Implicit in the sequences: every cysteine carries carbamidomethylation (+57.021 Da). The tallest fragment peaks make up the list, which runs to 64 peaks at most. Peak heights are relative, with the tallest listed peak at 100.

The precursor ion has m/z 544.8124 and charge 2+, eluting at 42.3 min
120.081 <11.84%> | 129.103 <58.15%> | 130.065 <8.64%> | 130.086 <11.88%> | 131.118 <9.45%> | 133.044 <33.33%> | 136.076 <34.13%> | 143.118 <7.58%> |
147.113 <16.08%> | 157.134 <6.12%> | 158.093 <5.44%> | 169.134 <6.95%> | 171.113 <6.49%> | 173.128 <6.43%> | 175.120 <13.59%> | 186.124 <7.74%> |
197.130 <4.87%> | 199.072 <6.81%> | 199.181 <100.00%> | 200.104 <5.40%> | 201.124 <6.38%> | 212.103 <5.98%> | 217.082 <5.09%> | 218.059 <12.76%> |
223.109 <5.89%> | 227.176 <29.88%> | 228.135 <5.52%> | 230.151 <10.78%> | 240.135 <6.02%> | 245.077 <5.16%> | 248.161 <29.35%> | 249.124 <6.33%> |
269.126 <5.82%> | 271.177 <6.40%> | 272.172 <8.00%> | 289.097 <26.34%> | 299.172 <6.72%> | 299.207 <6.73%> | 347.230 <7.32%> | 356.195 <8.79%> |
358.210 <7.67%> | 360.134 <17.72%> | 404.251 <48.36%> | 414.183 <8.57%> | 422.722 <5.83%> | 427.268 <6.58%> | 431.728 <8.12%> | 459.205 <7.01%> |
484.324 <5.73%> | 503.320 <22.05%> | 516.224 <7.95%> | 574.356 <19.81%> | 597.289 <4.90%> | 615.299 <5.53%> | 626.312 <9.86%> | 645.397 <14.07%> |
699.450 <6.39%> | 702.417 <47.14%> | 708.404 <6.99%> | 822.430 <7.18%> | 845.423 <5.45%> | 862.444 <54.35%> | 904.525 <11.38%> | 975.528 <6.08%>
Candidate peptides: {"LLCGAAVGVTK": "99%"}
Mods: only the fixed ones; Elemental formula: C47H85N13O14S; Theoretical neutral mass: 1087.6060 Da; Mass error: +3.9 ppm; Share of listed intensity explained: 69%; Cleavages seen: 10 of 10; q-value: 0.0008; Residues the ladder does not order: none
Identified fragments:
m/z 199.181: a2
m/z 129.103: y1-H2O
m/z 862.444: y9
m/z 404.251: y4
m/z 702.417: y8
m/z 133.044: immonium C(cam)
m/z 227.176: b2
m/z 248.161: y2
m/z 289.097: internal CGA
m/z 503.320: y5
m/z 574.356: y6
m/z 360.134: internal CGAA
m/z 147.113: y1
m/z 645.397: y7
m/z 218.059: internal CG
m/z 130.086: y1-NH3
m/z 230.151: y2-H2O
m/z 431.728: y9²⁺
m/z 143.118: internal AV-CO
m/z 347.230: y3
m/z 299.172: internal GAAV
m/z 171.113: internal AV
m/z 173.128: internal VT-CO
m/z 201.124: internal VT
m/z 975.528: y10
m/z 422.722: y9-H2O²⁺
m/z 228.135: internal AVG
m/z 845.423: y9-NH3
m/z 200.104: internal GAA

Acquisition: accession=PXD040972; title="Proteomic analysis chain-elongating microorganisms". Sample details: organism: Clostridium kluyveri-dominated enrichment culture; material: cell pellet; medium: mineral medium. Digestion protease: trypsin. How were the spectra acquired? On Q Exactive, using HCD.